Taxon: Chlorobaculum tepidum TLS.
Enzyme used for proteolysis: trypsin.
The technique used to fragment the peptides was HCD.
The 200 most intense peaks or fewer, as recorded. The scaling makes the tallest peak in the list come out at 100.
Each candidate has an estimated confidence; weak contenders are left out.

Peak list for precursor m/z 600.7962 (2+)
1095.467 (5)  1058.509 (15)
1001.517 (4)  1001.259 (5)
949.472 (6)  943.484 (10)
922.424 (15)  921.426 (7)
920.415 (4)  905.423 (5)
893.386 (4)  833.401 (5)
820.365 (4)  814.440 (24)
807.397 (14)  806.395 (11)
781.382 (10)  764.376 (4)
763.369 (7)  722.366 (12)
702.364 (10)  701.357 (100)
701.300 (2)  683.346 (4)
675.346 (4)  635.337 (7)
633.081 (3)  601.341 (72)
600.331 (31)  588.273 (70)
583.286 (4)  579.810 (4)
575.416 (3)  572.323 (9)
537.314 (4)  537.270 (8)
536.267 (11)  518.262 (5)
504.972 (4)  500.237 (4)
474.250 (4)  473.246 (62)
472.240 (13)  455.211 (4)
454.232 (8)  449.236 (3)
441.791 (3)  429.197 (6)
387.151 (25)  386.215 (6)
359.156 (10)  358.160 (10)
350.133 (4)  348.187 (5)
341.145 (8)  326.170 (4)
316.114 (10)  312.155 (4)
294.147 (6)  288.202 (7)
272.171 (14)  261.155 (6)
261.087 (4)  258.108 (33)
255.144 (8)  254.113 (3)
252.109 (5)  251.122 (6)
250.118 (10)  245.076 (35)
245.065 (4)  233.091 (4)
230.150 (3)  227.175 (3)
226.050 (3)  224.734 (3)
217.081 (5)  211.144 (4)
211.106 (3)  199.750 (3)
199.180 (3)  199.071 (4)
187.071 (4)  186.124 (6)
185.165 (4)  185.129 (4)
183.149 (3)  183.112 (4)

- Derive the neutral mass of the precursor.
  (m/z − 1.00728) × 2 = 1199.578 Da.

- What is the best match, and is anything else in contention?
  AADEILN[Deamidated]SNPR - 0.99

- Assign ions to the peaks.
  272.17 = y2, 386.22 = y3, 473.25 = y4, 588.27 = y5, 701.36 = y6, 814.44 = y7, 943.48 = y8, 1058.51 = y9, 258.11 = b3, 387.15 = b4, 500.24 = b5, 255.14 = y2-NH3, 683.35 = y6-H2O, 359.16 = a4, 472.24 = a5, 187.07 = int AD, 199.18 = int IL-CO, 217.08 = int DE-CO, 227.18 = int IL, 245.08 = int DE, 316.11 = int ADE, 358.16 = int DEI, 429.20 = int ADEI, 474.25 = y4 isotope, 702.36 = y6 isotope

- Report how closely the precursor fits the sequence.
  Theoretical m/z = 600.7964, thus error = -0.3 ppm.